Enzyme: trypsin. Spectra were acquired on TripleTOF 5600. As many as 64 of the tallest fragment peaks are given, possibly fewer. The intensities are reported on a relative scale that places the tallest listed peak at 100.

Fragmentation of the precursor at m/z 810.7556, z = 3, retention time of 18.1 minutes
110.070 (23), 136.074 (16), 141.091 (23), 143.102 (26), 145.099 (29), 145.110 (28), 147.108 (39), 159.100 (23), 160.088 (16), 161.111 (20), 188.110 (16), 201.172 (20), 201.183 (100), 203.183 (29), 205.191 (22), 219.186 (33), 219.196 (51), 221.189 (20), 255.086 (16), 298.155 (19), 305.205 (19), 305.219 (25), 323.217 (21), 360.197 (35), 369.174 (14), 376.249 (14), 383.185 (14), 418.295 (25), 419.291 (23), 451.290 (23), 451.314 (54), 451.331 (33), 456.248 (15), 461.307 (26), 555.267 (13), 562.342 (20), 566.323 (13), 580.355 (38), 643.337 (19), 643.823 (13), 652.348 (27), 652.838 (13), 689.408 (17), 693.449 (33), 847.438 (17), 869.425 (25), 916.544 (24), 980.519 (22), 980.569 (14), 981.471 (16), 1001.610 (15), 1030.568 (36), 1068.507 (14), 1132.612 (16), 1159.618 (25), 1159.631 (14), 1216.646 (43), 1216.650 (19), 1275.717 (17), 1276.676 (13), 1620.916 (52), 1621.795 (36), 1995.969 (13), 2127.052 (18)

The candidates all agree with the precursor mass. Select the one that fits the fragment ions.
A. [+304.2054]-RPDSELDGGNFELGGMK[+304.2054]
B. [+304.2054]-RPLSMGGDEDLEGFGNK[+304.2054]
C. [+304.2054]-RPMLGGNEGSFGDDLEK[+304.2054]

(C)
Number of matched b and y ions: 3 for A, 2 for B and 12 for C.

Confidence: 0.99
Peak annotations:
- 451.314: y1
- 461.307: b1
- 562.342: y2-18
- 580.355: y2
- 643.337: b10-18(2+)
- 643.823: b10-17(2+)
- 652.348: b10(2+)
- 689.408: b3
- 693.449: y3
- 869.425: b14(2+)
- 916.544: b6
- 980.519: y6
- 981.471: b16-18(2+)
- 1030.568: b7
- 1159.618: b8
- 1216.646: b9